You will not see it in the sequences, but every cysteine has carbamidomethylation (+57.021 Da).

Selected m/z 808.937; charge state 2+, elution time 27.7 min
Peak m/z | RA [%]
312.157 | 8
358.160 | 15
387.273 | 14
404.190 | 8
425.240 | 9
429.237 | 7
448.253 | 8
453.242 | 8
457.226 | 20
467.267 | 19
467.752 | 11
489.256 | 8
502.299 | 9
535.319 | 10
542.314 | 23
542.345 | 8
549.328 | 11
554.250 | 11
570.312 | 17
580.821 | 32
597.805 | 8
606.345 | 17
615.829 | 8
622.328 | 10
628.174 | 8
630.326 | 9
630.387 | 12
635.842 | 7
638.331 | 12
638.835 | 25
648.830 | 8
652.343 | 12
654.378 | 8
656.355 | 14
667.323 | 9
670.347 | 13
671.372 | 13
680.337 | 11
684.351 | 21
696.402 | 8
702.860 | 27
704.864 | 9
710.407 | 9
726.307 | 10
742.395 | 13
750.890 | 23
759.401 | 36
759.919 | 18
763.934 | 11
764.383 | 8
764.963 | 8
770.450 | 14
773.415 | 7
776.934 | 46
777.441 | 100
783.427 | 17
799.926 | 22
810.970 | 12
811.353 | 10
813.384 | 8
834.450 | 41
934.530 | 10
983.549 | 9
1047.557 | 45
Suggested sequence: VLEDLNVGM[Oxidation]KDVIR, probability 0.99
Theoretical neutral mass: 1615.8603 Da
Matched intensity: 58%
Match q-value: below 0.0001
Residues the ladder does not order: V12-R14
Peaks accounted for: {"y3": 387.27, "y4": 502.30, "y5": 630.39, "y6": 777.44, "y7": 834.45, "y8++": 467.27, "y9": 1047.56, "y10++": 580.82, "y11++": 638.33, "y12++": 702.86, "y13++": 759.40, "b4": 457.23, "b5": 570.31, "b6": 684.35, "b7": 783.43, "y7-CH4SO": 770.45, "y13-NH3++": 750.89, "b6-NH3": 667.32, "a4": 429.24, "a5": 542.31, "parent-CH4SO++": 776.93, "parent-H2O++": 799.93, "internal LED": 358.16}

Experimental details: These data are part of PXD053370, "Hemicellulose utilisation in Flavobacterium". Taxon: Flavobacterium sp. F52. Experimental condition: material: whole cells; medium: minimal A medium with glucose. Proteolysis was carried out with trypsin. Spectra were acquired on Orbitrap Fusion.